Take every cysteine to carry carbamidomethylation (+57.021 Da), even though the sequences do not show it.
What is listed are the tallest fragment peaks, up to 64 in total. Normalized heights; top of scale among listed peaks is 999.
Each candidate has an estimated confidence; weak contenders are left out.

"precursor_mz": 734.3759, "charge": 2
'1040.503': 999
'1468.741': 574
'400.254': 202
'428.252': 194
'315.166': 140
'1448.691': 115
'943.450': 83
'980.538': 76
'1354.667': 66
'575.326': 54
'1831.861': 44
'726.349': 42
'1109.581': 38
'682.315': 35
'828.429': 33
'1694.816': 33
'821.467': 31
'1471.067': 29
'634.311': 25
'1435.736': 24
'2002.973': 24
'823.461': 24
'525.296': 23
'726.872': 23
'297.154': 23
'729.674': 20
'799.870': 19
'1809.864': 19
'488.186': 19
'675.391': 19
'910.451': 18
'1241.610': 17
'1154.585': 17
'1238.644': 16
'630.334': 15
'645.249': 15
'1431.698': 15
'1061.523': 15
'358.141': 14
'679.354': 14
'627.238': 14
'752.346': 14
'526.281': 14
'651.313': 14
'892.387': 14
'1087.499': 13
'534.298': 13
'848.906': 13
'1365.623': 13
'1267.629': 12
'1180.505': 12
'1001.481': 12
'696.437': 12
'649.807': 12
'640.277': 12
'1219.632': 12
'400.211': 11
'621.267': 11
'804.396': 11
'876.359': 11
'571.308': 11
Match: ISNIPDEYFK[hydroxyisobutyryl]R [high, 85%]; else another sequence or form [very low, 15%]
PTMs: hydroxyisobutyrylation on K10
Calculated mass: 1466.7405 Da
Explained intensity: 52%
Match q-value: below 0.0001
Source protein: Lumican (Lum, P51885)
Taxon: Mus musculus
Stretches of unproven order: E7-R11
Marked peaks:
* 297.154 = b3-H2O
* 315.166 = b3
* 400.254 = a4
* 428.252 = b4
* 525.296 = b5
* 634.311 = y9²⁺
* 752.346 = b7-NH3
* 828.429 = y5
* 943.450 = y6
* 1040.503 = y7
* 1267.629 = y9
* 1354.667 = y10

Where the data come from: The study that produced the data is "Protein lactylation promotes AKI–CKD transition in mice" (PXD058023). The sample was prepared from Mus musculus. Sample conditions: material: kidney. The protein sample was treated with trypsin for digestion. These spectra were measured on timsTOF Pro. Fragments with a clear isotope pattern were recalculated as singly charged ions.